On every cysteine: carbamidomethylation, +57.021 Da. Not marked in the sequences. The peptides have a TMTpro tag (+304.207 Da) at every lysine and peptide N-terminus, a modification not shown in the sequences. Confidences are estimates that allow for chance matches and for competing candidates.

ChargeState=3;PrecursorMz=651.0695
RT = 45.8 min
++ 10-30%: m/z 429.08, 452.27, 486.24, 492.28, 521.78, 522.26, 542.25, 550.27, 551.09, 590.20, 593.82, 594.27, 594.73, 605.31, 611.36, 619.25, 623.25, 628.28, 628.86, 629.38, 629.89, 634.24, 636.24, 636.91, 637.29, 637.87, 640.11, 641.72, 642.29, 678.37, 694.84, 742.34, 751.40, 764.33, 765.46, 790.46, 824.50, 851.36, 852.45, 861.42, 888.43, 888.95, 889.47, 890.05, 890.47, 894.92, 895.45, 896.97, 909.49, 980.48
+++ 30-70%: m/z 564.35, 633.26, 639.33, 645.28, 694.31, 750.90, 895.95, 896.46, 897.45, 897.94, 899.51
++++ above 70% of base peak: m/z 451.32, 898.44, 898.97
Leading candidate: RVIQVAAGSSNLK
Confidence: almost certain
Chemical formula: C73[13C]14H153N21[15N]4O24
Bonds covered: 7 of 12
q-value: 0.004
Protein's organism: Homo sapiens
Peptide ends: one end was not made by the enzyme
Fragment annotation: 451.32 [y1], 750.90 [b12++], 694.31 [b11++], 564.35 [y2], 637.29 [b10++], 486.24 [b6++], 521.78 [b7++], 678.37 [y3], 765.46 [y4], 550.27 [b8++], 909.49 [y6], 593.82 [b9++], 852.45 [y5], 980.48 [y7], 452.27 [y1 M+1]

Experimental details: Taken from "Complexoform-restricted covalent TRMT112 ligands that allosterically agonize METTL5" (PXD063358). The sample was obtained from Homo sapiens. Sample conditions: strain: Ramos; material: cells; extract: streptavidin enrichment of probe-labelled proteins (protein-directed ABPP); method: TMT multiplex, MS3, Orbitrap; multiplexed conditions: DMSO or competitors FWG-1A, FWG-1B, FWG-2A, FWG-2B (50 µM, 3 h) followed by alkyne probes FWG-3A, FWG-3B, FWG-4A, FWG-4B (10 µM, 1 h); fraction: 01. Enzymatic digestion was performed using trypsin. Dissociation method: CID. Fragment m/z values are accurate only to about 0.5.